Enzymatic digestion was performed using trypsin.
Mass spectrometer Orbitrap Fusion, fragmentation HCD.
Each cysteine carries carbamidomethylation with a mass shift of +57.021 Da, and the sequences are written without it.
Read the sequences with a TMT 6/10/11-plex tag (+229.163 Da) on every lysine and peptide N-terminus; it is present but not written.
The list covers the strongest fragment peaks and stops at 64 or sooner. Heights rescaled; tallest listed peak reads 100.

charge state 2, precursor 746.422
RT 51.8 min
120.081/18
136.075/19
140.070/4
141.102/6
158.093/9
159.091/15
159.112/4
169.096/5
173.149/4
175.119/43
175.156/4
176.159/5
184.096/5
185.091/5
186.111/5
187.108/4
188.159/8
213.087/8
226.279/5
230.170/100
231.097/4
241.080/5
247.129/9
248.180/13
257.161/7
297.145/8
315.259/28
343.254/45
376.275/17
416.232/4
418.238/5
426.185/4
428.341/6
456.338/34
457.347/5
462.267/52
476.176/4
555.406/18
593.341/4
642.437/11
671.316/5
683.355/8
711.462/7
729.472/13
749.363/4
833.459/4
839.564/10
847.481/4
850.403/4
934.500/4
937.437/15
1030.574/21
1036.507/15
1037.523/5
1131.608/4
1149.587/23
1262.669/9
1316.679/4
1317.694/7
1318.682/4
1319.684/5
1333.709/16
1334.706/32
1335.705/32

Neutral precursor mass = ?
(m/z − 1.00728) × 2 = 1490.829 Da.

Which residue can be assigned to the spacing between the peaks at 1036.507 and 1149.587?
A difference of 113.080 is observed; it matches leucine or isoleucine (L/I), residue mass 113.084.

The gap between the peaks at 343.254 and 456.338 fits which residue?
The gap comes to 113.084. The residue that fits is leucine or isoleucine (L/I), residue mass 113.084.

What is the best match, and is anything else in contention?
LLVSSWDTSVR
Reliability: confident, 99%

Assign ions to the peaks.
ion	m/z
y1-NH3	158.093
immonium W	159.091
internal VS-CO	159.112
internal VS-H2O	169.096
y1	175.119
internal VS	187.108
tag ion	230.170
y2-NH3	257.161
a1	315.259
b1	343.254
a2	428.341
b2	456.338
y4	462.267
internal SSWD	476.176
b3	555.406
b4	642.437
b5-H2O	711.462
b5	729.472
y7	850.403
y8	937.437
b7	1030.574
y9	1036.507
y10	1149.587

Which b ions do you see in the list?
b1, b2, b3, b4, b5 and b7.

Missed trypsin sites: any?
None.